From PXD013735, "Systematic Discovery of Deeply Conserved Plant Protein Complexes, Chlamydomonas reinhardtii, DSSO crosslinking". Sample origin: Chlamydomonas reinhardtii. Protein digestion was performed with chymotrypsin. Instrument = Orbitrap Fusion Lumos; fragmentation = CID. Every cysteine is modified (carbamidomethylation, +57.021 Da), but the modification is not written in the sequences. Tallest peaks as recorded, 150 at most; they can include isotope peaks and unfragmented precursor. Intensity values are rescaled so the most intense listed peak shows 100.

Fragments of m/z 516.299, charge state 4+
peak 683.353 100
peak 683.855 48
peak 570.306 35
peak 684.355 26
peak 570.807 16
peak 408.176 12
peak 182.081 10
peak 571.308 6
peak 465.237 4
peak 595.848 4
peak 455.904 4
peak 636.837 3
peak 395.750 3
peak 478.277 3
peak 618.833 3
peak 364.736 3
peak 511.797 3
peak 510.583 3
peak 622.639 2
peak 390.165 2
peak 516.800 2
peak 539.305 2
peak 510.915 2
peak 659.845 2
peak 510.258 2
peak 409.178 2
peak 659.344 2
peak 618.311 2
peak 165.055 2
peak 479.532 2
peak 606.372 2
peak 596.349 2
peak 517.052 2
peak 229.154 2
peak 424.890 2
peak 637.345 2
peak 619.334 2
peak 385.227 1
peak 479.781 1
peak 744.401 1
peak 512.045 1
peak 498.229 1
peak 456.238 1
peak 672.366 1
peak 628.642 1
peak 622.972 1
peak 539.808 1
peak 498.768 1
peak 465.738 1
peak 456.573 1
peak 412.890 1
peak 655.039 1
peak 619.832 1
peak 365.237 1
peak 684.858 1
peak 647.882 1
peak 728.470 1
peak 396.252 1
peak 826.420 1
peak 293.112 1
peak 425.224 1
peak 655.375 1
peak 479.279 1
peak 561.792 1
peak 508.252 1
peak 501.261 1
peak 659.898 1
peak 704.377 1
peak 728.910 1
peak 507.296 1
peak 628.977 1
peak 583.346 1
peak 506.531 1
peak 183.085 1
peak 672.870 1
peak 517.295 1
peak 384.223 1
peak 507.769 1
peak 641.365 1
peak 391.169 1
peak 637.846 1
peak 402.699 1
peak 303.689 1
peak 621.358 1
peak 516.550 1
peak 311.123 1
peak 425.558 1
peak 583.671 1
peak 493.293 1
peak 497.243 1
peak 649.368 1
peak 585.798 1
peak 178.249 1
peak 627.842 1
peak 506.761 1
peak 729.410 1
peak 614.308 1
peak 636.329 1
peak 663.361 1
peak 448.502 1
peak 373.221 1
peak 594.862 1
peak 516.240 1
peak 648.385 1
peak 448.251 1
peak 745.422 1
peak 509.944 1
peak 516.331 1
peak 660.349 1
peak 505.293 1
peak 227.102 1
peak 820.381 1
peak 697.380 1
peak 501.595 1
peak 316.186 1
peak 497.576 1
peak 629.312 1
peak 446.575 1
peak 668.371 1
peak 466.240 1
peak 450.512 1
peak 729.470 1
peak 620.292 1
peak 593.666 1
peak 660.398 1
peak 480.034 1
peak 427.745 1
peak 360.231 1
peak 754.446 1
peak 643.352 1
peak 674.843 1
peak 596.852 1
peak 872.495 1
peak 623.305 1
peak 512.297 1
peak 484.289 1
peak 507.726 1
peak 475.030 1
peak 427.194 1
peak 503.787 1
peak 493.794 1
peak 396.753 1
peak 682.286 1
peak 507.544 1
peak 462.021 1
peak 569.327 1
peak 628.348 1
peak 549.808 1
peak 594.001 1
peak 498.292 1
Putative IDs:
- VTRTQGTKIASEALKGRVF (very likely)
Modified residues: none
Theoretical neutral mass: 2061.1695 Da
Bond coverage: 12 of 18
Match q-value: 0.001
Protein match: Small ribosomal subunit protein eS1 (CHLREDRAFT_168484, A8HS48)
Location: 48-66
Organism: Chlamydomonas reinhardtii
Peak assignments: 595.848 -> y11^2, 395.750 -> y7^2, 478.277 -> y4, 511.797 -> precursor-18^4, 539.305 -> y10^2, 606.372 -> y5, 596.349 -> y11^2 isotope, 744.401 -> b7, 512.045 -> precursor-17^4, 672.366 -> b13^2, 539.808 -> y10^2 isotope, 655.039 -> y18^3, 396.252 -> y7^2 isotope, 655.375 -> y18^3 isotope, 479.279 -> y4 isotope, 659.898 -> y12^2, 728.910 -> b14^2, 672.870 -> b13^2 isotope, 303.689 -> y5^2, 621.358 -> y17^3, 493.293 -> b9^2, 627.842 -> b12-18^2, 729.410 -> b14^2 isotope, 663.361 -> b13-18^2, 660.398 -> y12^2 isotope, 427.745 -> b8-18^2, 360.231 -> y6^2, 643.352 -> b6, 596.852 -> y11^2 2nd isotope, 872.495 -> b8, 512.297 -> precursor-17^4 isotope, 484.289 -> b9-18^2, 503.787 -> y9^2, 493.794 -> b9^2 isotope, 396.753 -> y7^2 2nd isotope, 569.327 -> y16^3, 628.348 -> b12-18^2 isotope